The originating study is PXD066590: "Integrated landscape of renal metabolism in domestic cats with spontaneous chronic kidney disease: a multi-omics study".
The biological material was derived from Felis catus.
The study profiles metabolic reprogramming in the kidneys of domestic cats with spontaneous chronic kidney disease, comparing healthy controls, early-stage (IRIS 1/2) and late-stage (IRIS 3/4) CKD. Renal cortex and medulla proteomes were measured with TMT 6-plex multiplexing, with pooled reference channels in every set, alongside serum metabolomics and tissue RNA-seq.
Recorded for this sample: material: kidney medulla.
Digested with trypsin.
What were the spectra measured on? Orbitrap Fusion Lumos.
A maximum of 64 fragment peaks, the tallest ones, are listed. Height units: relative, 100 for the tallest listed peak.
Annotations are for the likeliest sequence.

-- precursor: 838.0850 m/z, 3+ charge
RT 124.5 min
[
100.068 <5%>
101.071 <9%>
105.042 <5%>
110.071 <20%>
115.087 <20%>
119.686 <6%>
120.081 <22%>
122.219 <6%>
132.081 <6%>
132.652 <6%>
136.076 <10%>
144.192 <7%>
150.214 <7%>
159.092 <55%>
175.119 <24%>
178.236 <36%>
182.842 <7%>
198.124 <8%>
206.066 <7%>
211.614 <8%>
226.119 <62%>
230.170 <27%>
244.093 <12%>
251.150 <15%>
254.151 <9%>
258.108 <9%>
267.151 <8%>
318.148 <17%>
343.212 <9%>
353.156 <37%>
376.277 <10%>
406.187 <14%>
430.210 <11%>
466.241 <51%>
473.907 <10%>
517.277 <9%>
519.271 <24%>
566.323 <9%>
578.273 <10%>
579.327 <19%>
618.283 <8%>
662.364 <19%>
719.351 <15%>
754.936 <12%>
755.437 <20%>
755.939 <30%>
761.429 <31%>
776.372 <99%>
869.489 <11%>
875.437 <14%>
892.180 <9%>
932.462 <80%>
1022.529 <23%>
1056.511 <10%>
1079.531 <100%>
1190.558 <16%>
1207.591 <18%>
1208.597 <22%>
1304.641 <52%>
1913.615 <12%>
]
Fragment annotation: 175.119 [y1 +R], 406.187 [y3 +C[Carbamidomethyl]A], 519.271 [y4 +I], 719.351 [y6 +AE], 776.372 [y7 +G], 875.437 [y8 +V], 932.462 [y9 +G], 1079.531 [y10 +F], 1207.591 [y11 +Q], 1304.641 [y12 +P], 353.156 [b3 +TNH], 466.241 [b4 +L], 579.327 [b5 +I], 1022.529 [b10], 1208.597 [b11 +W], 1190.558 [y11-NH3], 662.364 [b6-H2O], 761.429 [b7-H2O], 198.124 [int. PQ-CO], 226.119 [int. PQ], 244.093 [int. EGG], 251.150 [int. HL], 258.108 [int. GAE], 430.210 [int. PQFG], 101.071 [imm Q], 110.071 [imm H], 120.081 [imm F], 159.092 [imm W]
Top candidate: TNHLITVEGGWPQFGVGAEIC[Carbamidomethyl]AR
Estimated probability: 0.99
Could also be: none close
Modified residues: carbamidomethylation on C21 | Chemical formula: C111H170N32O33S | Precursor mass error: +0.1 ppm | Matched intensity: 71% | Protein match: Pyruvate dehydrogenase E1 component subunit beta (PDHB, A0ABI7YSZ8) | Location: 286-308 | Neutral mass: 2511.233 Da | Residues whose order the peaks leave open: T1-H3, T6-G10, A18-E19, C21-A22